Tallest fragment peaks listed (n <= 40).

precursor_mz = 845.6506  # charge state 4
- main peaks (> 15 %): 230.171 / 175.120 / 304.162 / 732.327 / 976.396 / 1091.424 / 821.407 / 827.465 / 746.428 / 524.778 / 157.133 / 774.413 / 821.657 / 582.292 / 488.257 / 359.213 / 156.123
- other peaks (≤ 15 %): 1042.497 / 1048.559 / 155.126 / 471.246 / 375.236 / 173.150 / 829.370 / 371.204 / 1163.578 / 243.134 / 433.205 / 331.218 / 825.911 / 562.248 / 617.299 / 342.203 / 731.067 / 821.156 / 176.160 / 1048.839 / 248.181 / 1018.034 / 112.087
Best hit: (+229.16)-EEEDEDDK(+229.16)K(+229.16)S(+79.97)EDDK(+229.16)EEEER
Match probability: 99%
Formula: C124[13C]16H224N29[15N]4O60P
Precursor error: +2.5 ppm
Matched intensity: 68%
Bond coverage: 12 of 18
Source protein: Cell division cycle and apoptosis regulator protein 1 (Ccar1, Q8CH18)
Species: Mus musculus
Observed mass: 3378.573 Da
Labelled peaks: 112.09 Imm-R-NH3; 175.12 y1; 230.17 whole tag; 304.16 y2; 331.22 a1; 359.21 b1; 433.21 y3; 488.26 b2; 524.78 y6(2+); 562.25 y4; 582.29 y7(2+); 617.30 b3; 732.33 b4; 821.16 p-H3PO4(4+); 821.41 p-H3PO4(4+) iso1; 821.66 p-H3PO4(4+) iso2; 976.40 b6; 1042.50 b11-H2O(2+); 1048.56 y6; 1091.42 b7; 1163.58 y7

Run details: Species sampled: Mus musculus. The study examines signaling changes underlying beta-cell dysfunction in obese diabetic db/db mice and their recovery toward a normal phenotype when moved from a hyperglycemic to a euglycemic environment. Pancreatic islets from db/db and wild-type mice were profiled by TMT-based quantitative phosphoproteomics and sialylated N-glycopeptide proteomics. Experimental condition: strain: C57BL/6J; material: pancreatic islets.